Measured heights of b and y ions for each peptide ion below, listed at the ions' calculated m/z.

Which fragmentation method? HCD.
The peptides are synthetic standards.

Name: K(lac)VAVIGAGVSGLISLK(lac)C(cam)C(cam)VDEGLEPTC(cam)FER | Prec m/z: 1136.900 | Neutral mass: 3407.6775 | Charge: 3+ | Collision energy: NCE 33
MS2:
moz 175.1190 height 64 ion y1+
moz 304.1616 height 29 ion y2+
moz 451.2299 height 100 ion y3+
moz 640.4028 height 27 ion b6+

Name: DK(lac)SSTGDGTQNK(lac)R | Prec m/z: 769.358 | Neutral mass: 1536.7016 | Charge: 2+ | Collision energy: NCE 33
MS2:
moz 175.1190 height 26 ion y1+
moz 316.1503 height 65 ion b2+
moz 375.2350 height 8 ion y2+
moz 403.1823 height 50 ion b3+
moz 489.2780 height 16 ion y3+
moz 617.3365 height 15 ion y4+
moz 718.3842 height 7 ion y5+
moz 775.4057 height 60 ion y6+
moz 890.4326 height 15 ion y7+
moz 947.4541 height 59 ion y8+
moz 1048.5018 height 50 ion y9+
moz 1135.5338 height 55 ion y10+
moz 1222.5658 height 100 ion y11+

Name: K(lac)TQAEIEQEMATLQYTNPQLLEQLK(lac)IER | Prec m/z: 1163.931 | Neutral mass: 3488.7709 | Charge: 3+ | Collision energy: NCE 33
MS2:
moz 175.1190 height 100 ion y1+
moz 302.1711 height 36 ion b2+
moz 304.1616 height 22 ion y2+
moz 436.7216 height 17 ion b7++
moz 565.2722 height 19 ion b9++
moz 617.3617 height 27 ion y4+
moz 630.3093 height 37 ion b5+
moz 666.3110 height 17 ion b11++
moz 872.4360 height 34 ion b7+
moz 987.5469 height 33 ion y7+
moz 1100.6310 height 39 ion y8+
moz 1129.5371 height 17 ion b9+
moz 1213.7151 height 37 ion y9+
moz 1309.6783 height 19 ion y21++
moz 1438.8264 height 56 ion y11+
moz 1552.8694 height 40 ion y12+
moz 1653.9170 height 18 ion y13+

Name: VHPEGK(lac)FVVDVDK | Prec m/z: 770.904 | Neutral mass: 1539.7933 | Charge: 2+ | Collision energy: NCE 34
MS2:
moz 147.1128 height 11 ion y1+
moz 237.1346 height 100 ion b2+
moz 262.1397 height 15 ion y2+
moz 334.1874 height 2 ion b3+
moz 361.2082 height 7 ion y3+
moz 476.2351 height 12 ion y4+
moz 575.3035 height 12 ion y5+
moz 652.8403 height 21 ion y11++
moz 674.3719 height 10 ion y6+
moz 720.3675 height 3 ion b6+
moz 721.3698 height 8 ion y12++
moz 821.4404 height 11 ion y7+
moz 867.4359 height 3 ion b7+
moz 966.5043 height 5 ion b8+
moz 1021.5565 height 3 ion y8+
moz 1065.5728 height 3 ion b9+
moz 1078.5779 height 17 ion y9+
moz 1180.5997 height 5 ion b10+
moz 1207.6205 height 7 ion y10+
moz 1304.6732 height 87 ion y11+
moz 1394.6951 height 2 ion b12+

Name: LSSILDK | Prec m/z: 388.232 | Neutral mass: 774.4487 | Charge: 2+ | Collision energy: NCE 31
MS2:
moz 147.1128 height 89 ion y1+
moz 201.1234 height 7 ion b2+
moz 262.1397 height 54 ion y2+
moz 288.1554 height 58 ion b3+
moz 331.6896 height 1 ion y6++
moz 375.2238 height 24 ion y3+
moz 401.2395 height 21 ion b4+
moz 488.3079 height 100 ion y4+
moz 514.3235 height 2 ion b5+
moz 629.3505 height 3 ion b6+

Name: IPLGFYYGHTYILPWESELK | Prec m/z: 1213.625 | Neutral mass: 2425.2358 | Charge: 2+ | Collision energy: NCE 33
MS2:
moz 147.1128 height 48 ion y1+
moz 211.1441 height 41 ion b2+
moz 260.1969 height 41 ion y2+
moz 476.2715 height 33 ion y4+
moz 713.3637 height 30 ion b12++
moz 888.4462 height 100 ion y7+
moz 975.9931 height 19 ion b16++
moz 1001.5302 height 35 ion y8+
moz 1312.6361 height 32 ion b11+
moz 1425.7201 height 54 ion b12+

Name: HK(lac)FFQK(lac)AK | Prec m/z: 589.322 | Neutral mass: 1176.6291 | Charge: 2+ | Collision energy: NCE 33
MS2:
moz 147.1128 height 24 ion y1+
moz 218.1499 height 26 ion y2+
moz 338.1823 height 96 ion b2+
moz 418.2660 height 33 ion y3+
moz 480.7505 height 13 ion b6++
moz 485.2507 height 17 ion b3+
moz 516.2691 height 1 ion b7++
moz 520.7924 height 5 ion y7++
moz 546.3246 height 14 ion y4+
moz 632.3191 height 11 ion b4+
moz 693.3930 height 30 ion y5+
moz 760.3777 height 31 ion b5+
moz 840.4614 height 100 ion y6+
moz 960.4938 height 19 ion b6+
moz 1031.5309 height 12 ion b7+
moz 1040.5775 height 66 ion y7+

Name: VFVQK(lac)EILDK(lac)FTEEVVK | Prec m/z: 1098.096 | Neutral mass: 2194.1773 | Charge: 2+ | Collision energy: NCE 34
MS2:
moz 147.1128 height 16 ion y1+
moz 246.1812 height 27 ion y2+
moz 247.1441 height 100 ion b2+
moz 345.2496 height 13 ion y3+
moz 346.2125 height 21 ion b3+
moz 474.2922 height 16 ion y4+
moz 603.3348 height 11 ion y5+
moz 674.3872 height 13 ion b5+
moz 704.3825 height 26 ion y6+
moz 803.4298 height 11 ion b6+
moz 851.4509 height 26 ion y7+
moz 1051.5670 height 31 ion y8+
moz 1166.5940 height 46 ion y9+
moz 1279.6780 height 45 ion y10+
moz 1392.7621 height 23 ion y11+
moz 1521.8047 height 30 ion y12+
moz 1721.8997 height 17 ion b13+
moz 1721.9208 height 17 ion y13+
moz 1850.9423 height 4 ion b14+

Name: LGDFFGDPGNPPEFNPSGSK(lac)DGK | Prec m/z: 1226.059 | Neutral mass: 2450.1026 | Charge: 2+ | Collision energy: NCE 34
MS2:
moz 171.1128 height 7 ion b2+
moz 204.1343 height 16 ion y2+
moz 286.1397 height 38 ion b3+
moz 663.3308 height 10 ion y6+
moz 716.3412 height 22 ion y13++
moz 752.3250 height 18 ion b7+
moz 847.4156 height 80 ion y8+
moz 961.4585 height 25 ion y9+
moz 1020.4421 height 21 ion b10+
moz 1108.5270 height 13 ion y10+
moz 1334.6223 height 26 ion y12+
moz 1431.6750 height 100 ion y13+

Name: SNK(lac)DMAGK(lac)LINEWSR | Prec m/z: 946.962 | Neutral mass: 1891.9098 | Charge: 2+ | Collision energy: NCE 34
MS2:
moz 175.1190 height 46 ion y1+
moz 202.0822 height 13 ion b2+
moz 262.1510 height 20 ion y2+
moz 402.1983 height 36 ion b3+
moz 448.2303 height 33 ion y3+
moz 517.2253 height 30 ion b4+
moz 577.2729 height 16 ion y4+
moz 648.2657 height 8 ion b5+
moz 691.3158 height 65 ion y5+
moz 719.3029 height 7 ion b6+
moz 804.3999 height 46 ion y6+
moz 917.4839 height 63 ion y7+
moz 1089.5245 height 5 ion b9+
moz 1117.6000 height 21 ion y8+
moz 1174.6215 height 100 ion y9+
moz 1245.6586 height 74 ion y10+
moz 1376.6991 height 46 ion y11+
moz 1491.7261 height 36 ion y12+